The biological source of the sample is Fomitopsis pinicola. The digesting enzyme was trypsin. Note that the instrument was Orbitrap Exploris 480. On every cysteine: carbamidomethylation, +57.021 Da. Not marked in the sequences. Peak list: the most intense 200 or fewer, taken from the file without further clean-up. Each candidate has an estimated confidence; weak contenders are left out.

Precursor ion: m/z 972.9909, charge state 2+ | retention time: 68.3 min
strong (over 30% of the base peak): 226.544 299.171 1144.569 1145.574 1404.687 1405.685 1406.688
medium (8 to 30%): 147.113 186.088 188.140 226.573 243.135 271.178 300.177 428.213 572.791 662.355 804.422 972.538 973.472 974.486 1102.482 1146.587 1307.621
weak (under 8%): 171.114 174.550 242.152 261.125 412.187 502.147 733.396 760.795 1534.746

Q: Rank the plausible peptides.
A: LGQLEPYPNEAAMVEGVK
ID confidence: 98%

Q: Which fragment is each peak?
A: 147.113 -> y(1) | 171.114 -> b(2) | 186.088 -> internal GQ | 242.152 -> internal QL | 243.135 -> internal LE | 261.125 -> internal PY | 271.178 -> a(3) | 299.171 -> b(3) | 300.177 -> b(3) isotope | 412.187 -> internal PNEA | 428.213 -> internal GQLE | 572.791 -> y(11)++ | 662.355 -> y(6) | 733.396 -> y(7) | 804.422 -> y(8) | 1144.569 -> y(11) | 1145.574 -> y(11) isotope | 1146.587 -> y(11) 2nd isotope | 1307.621 -> y(12) | 1404.687 -> y(13) | 1405.685 -> y(13) isotope | 1406.688 -> y(13) 2nd isotope

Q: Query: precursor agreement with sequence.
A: With a calculated m/z of 972.9904, the error comes to +0.5 ppm.

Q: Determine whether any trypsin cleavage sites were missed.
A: No missed cleavages.

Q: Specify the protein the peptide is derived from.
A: Saccharopine dehydrogenase [NAD(+), L-lysine-forming] (FOMPIDRAFT_1021910, S8G1M1, Fomitopsis schrenkii), residues 159 to 176.